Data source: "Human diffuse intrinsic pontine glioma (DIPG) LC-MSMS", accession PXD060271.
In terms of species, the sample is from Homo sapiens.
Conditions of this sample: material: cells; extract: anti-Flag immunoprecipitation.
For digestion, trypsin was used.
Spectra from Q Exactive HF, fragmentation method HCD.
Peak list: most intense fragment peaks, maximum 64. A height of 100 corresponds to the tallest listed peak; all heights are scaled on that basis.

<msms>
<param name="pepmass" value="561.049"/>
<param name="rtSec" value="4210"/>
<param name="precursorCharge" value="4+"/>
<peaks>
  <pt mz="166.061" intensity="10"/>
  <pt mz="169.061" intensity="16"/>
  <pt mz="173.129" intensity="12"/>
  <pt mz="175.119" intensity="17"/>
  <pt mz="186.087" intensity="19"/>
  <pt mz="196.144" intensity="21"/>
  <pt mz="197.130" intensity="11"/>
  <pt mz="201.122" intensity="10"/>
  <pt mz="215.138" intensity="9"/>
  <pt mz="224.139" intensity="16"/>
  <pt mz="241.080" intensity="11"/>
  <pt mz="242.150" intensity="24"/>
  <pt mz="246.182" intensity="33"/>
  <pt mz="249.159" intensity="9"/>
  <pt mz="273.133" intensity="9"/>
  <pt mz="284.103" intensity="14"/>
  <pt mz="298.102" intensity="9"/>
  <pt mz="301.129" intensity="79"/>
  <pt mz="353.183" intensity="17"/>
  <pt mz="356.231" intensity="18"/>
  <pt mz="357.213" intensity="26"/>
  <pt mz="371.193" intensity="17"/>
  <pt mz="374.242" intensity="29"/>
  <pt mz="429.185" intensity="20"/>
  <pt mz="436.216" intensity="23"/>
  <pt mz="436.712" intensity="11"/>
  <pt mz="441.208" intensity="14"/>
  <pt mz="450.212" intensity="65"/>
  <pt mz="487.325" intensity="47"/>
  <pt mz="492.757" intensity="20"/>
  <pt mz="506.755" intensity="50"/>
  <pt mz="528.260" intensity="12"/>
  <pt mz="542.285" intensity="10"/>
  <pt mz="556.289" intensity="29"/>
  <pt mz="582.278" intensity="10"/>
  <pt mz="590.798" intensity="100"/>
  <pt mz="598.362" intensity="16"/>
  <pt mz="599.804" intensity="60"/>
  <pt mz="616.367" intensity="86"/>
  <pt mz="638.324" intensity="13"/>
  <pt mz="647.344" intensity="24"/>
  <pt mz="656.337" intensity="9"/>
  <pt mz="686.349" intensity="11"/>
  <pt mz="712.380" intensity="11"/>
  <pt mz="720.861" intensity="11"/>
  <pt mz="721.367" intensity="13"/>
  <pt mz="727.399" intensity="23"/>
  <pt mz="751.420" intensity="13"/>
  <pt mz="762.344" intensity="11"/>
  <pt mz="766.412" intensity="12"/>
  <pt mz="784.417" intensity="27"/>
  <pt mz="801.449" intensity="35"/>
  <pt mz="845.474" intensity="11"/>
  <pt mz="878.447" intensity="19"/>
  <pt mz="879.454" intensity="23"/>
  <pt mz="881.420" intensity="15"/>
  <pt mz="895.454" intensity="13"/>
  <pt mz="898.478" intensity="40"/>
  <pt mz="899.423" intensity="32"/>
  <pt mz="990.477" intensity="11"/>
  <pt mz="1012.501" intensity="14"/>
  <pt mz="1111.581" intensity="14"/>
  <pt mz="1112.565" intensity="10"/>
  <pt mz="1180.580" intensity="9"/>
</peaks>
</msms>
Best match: YHQVFSHIVSLEGQEIQVK (confidence 99%)
Modified residues: none
Monoisotopic mass: 2240.1590 Da
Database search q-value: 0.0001
From protein: Zinc finger CCHC domain-containing protein 8 (ZCCHC8, Q6NZY4)
Ions assigned: b10-H2O++ 590.798, y5 616.367, b2 301.129, b7++ 450.212, b10++ 599.804, b8++ 506.755, y4 487.325, y16-NH3++ 898.478, y7 801.449, y2 246.182, b7 899.423, y3 374.242, b9++ 556.289, y7-NH3 784.417, y3-NH3 357.213, b11-H2O++ 647.344, internal IQ 242.150, y6-NH3 727.399, b3 429.185, internal GQ 186.087, y3-H2O 356.231, b9+++ 371.193, y5-H2O 598.362, b7-H2O 881.420, b8 1012.501, b7-H2O++ 441.208, b9 1111.581, b12++ M+1 721.367, b4 528.260, internal SL-CO 173.129, b12++ 720.861, internal SL 201.122, b10-H2O 1180.580, a2 273.133, b11++ 656.337